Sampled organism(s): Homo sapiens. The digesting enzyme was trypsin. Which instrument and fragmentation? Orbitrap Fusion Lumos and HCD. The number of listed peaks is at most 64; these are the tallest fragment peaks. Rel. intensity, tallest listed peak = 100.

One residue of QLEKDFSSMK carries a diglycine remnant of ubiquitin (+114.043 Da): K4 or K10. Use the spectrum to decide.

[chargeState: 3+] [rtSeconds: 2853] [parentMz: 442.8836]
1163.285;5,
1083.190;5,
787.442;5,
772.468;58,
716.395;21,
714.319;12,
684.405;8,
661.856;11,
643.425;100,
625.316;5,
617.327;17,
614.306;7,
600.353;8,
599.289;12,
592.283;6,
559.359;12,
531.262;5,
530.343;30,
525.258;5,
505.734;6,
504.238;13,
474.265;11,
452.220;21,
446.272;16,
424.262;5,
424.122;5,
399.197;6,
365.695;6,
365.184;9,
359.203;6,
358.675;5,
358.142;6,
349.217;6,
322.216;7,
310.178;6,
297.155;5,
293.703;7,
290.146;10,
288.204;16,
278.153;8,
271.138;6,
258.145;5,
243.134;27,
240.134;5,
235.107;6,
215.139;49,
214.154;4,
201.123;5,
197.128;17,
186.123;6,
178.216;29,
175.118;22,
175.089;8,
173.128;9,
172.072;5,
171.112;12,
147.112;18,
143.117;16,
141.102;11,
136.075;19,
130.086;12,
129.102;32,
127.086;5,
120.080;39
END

Placement on K4 fits y1 at 147.112, y4 at 452.220 and y5 at 599.289; placement on K10 does not. The modification sits at K4, so the peptide is QLEK[GG]DFSSMK.

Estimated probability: 99%
Marked peaks:
| m/z | ion |
|---|---|
| 120.080 | immonium F |
| 129.102 | y1-18 |
| 130.086 | y1-17 |
| 147.112 | y1 |
| 214.154 | a2 |
| 278.153 | y2 |
| 365.184 | y3 |
| 452.220 | y4 |
| 525.258 | b8^2 |
| 599.289 | y5 |
| 714.319 | y6 |